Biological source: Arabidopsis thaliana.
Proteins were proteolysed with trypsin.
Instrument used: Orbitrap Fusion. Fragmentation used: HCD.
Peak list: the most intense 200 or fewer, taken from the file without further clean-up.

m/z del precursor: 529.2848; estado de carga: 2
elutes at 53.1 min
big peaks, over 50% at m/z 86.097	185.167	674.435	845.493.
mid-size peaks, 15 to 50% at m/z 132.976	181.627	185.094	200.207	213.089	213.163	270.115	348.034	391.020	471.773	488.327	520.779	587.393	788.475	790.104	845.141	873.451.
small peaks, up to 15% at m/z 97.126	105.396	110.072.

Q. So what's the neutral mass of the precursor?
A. The m/z less the proton mass (1.00728), all multiplied by 2, is 1056.555 Da.

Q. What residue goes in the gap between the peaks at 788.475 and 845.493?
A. The peaks are 57.018 apart, matching glycine (G) with residue mass 57.021.

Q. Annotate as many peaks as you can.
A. Imm-L/I 86.097, a(2) 185.094, b(2) 213.089, b(3) 270.115, y(9)^2 471.773, y(4) 488.327, precursor-NH3^2 520.779, y(5) 587.393, y(6) 674.435, y(7) 788.475, y(8) 845.493

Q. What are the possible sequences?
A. DPGNSVSLLR [secure]

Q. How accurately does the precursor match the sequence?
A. Calculated m/z 529.2855 implies an error of -1.3 ppm.

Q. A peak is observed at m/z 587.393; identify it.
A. For m/z 587.393, the assignment is y(5): the last 5 residues (VSLLR), charge 1+.